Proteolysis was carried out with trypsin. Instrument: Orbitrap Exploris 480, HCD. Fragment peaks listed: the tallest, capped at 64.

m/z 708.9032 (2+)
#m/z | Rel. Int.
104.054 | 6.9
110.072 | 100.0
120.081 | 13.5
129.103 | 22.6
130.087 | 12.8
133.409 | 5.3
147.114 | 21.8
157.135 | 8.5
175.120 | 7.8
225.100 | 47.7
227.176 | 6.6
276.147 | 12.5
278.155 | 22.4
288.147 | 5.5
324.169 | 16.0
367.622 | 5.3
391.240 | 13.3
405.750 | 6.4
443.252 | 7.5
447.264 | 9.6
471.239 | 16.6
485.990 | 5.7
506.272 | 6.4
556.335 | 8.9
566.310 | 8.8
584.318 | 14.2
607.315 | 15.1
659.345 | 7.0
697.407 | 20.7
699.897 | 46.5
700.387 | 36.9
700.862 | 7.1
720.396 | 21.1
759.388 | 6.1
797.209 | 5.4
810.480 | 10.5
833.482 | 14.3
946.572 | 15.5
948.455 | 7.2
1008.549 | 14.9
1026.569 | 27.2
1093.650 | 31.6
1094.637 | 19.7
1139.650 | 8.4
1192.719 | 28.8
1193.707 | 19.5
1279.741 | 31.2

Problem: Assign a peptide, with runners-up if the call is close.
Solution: HSVFLLLTDIMK, 0.99

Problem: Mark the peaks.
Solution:
imm(H): 110.072
b2: 225.100
parent-H2O++: 699.897
parent-NH3++: 700.387
y9: 1093.650
y11: 1279.741
y10: 1192.719
b9: 1026.569
y1-H2O: 129.103
y2: 278.155
y1: 147.114
y6: 720.396
b6: 697.407
b4: 471.239
b3: 324.169
y8: 946.572
y5: 607.315
b9-H2O: 1008.549
y7: 833.482
b5: 584.318
imm(F): 120.081
y3: 391.240
y1-NH3: 130.087
b8-H2O++: 447.264
b5-H2O: 566.310
b10: 1139.650
LLTD internal: 443.252
imm(M): 104.054
LL internal: 227.176
y4: 506.272
b7++: 405.750

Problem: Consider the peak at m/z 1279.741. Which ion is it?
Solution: The m/z 1279.741 peak is y11, meaning the last 11 residues (SVFLLLTDIMK), charge 1+.